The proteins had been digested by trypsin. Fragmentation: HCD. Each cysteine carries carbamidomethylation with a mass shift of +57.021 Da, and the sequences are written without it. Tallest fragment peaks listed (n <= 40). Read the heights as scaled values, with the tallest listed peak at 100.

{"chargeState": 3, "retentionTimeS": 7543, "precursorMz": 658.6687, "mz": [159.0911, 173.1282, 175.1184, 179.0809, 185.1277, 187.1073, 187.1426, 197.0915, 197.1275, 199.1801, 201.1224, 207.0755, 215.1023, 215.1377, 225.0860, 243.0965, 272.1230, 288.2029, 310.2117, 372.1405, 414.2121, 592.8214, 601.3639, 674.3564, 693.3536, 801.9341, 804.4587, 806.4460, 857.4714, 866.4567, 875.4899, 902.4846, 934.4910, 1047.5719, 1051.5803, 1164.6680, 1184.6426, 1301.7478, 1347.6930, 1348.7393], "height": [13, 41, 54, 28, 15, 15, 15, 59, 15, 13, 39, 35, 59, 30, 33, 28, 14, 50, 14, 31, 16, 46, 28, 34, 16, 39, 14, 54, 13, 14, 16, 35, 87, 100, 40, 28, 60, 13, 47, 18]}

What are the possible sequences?
1. (ac)-EAEAAIYHLQLFEELR | confident

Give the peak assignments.
1047.5719 is y(8)+, 934.4910 is y(7)+, 1184.6426 is y(9)+, 215.1023 is a(2)+, 175.1184 is y(1)+, 806.4460 is y(6)+, 288.2029 is y(2)+, 1347.6930 is y(10)+, 592.8214 is y(9)++, 801.9341 is y(13)++, 674.3564 is y(10)++, 225.0860 is b(2)-H2O+, 372.1405 is b(3)+, 243.0965 is b(2)+, 693.3536 is y(5)+, 414.2121 is internal IYH, 185.1277 is internal AI, 272.1230 is internal AEA, 866.4567 is y(14)++

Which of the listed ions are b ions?
b2 and b3.

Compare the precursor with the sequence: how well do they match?
The m/z should be 658.6704 in theory, so the error is -2.6 ppm.

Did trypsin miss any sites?
None were missed.